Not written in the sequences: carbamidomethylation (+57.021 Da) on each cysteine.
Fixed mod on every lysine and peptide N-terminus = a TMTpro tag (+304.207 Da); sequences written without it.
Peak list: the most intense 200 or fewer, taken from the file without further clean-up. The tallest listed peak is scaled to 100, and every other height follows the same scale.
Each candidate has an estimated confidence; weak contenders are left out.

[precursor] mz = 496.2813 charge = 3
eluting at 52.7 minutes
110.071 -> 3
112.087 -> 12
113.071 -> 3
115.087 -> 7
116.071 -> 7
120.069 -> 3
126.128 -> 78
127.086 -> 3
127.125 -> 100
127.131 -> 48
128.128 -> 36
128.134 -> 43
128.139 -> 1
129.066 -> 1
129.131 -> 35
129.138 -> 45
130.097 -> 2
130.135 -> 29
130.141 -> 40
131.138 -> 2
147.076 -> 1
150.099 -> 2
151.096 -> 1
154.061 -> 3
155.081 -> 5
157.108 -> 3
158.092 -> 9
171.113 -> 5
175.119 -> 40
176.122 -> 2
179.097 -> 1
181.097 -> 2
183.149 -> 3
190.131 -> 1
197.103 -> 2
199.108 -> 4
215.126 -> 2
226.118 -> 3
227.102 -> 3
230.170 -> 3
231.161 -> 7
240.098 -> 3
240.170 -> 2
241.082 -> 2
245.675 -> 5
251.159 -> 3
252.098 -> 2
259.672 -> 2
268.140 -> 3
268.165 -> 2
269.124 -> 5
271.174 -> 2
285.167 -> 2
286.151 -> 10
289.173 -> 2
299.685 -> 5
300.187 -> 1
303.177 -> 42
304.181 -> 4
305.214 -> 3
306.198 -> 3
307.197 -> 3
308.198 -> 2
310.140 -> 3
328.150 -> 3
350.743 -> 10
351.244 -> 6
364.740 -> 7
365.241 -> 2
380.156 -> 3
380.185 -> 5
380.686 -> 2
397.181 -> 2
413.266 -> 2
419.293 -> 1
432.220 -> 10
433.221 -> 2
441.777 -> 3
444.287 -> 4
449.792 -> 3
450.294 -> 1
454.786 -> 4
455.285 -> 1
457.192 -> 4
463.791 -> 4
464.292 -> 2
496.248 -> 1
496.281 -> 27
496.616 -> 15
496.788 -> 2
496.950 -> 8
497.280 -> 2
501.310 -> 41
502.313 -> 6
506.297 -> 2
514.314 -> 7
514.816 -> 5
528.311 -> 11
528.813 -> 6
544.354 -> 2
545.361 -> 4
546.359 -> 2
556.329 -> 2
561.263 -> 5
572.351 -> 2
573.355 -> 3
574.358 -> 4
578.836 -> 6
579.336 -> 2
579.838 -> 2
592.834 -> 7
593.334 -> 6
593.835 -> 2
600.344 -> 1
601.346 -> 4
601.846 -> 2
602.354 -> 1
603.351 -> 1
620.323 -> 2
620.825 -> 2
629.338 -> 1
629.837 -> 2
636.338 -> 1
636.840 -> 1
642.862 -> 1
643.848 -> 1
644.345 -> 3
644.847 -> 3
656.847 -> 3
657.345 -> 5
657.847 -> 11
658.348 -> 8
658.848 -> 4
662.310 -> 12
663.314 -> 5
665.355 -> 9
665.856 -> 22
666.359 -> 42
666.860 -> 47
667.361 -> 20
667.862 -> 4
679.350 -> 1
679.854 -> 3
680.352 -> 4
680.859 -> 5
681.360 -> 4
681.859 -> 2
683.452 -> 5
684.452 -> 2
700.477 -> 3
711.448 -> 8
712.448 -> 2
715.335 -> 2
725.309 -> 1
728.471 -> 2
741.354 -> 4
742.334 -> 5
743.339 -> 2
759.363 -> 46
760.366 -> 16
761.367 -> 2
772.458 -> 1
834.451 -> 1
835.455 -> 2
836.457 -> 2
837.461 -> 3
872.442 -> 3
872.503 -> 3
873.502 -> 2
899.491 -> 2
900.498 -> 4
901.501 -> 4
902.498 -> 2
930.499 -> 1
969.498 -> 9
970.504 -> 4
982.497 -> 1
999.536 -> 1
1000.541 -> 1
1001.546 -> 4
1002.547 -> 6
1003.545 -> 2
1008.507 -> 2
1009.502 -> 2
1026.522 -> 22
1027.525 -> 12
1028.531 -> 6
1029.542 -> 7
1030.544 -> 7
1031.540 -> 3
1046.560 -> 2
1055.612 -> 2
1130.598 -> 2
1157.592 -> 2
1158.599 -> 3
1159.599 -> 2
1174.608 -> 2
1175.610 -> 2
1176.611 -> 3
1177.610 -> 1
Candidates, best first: {"RGPLPTEEQR": 0.99}
Modified residues: only the fixed ones | Elemental formula: C57[13C]7H108N18[15N]2O20 | Theoretical neutral mass: 1485.8224 Da | Precursor mass error: -0.2 ppm | Matched intensity: 68% | Cleavages seen: 9 of 9 | Neutral mass: 1485.822 Da
Assignments:
ion	m/z
R-NH3 immonium	112.087
tag reporter	126.128
GP-CO internal	127.086
tag reporter	127.125
tag reporter	127.131
tag reporter	128.128
tag reporter	128.134
tag reporter	128.139
tag reporter	129.131
tag reporter	129.138
tag reporter	130.135
tag reporter	130.141
tag reporter	131.138
GP internal	155.081
y1-H2O	157.108
y1-NH3	158.092
PT-CO internal	171.113
y1	175.119
y1 iso1	176.122
PT-H2O internal	181.097
PT internal	199.108
b1^2	231.161
b2-NH3^2	251.159
b2^2	259.672
GPL internal	268.165
y2-H2O	285.167
y2-NH3	286.151
b3-NH3^2	299.685
b3-NH3^2 iso1	300.187
y2	303.177
y2 iso1	304.181
whole tag	305.214
PLP internal	308.198
PTE-H2O internal	310.140
PTE internal	328.150
b4^2	364.740
b4^2 iso1	365.241
y6^2	380.185
y6^2 iso1	380.686
b5^2	413.266
y3	432.220
y3 iso1	433.221
b6-H2O^2	454.786
b6-H2O^2 iso1	455.285
PTEE internal	457.192
b6^2	463.791
b6^2 iso1	464.292
precursor^3	496.281
precursor^3 iso1	496.616
precursor^3 iso2	496.950
precursor^3 iso3	497.280
b2-NH3	501.310
b2-NH3 iso1	502.313
b7^2	528.311
b7^2 iso1	528.813
y4	561.263
b8^2	592.834
b8^2 iso1	593.334
b8^2 iso2	593.835
y5	662.310
y5 iso1	663.314
a4	700.477
b4-NH3	711.448
b4-NH3 iso1	712.448
b4	728.471
y6-H2O	741.354
y6-NH3	742.334
y6-NH3 iso1	743.339
y6	759.363
y6 iso1	760.366
y6 iso2	761.367
y7	872.442
y8	969.498
y8 iso1	970.504
y9-H2O	1008.507
y9-NH3	1009.502
y9	1026.522
y9 iso1	1027.525
y9 iso2	1028.531
y9 iso3	1029.542
b7	1055.612

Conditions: Source species: Homo sapiens. Cleavage enzyme: trypsin. Acquired on Orbitrap Exploris 480 with HCD.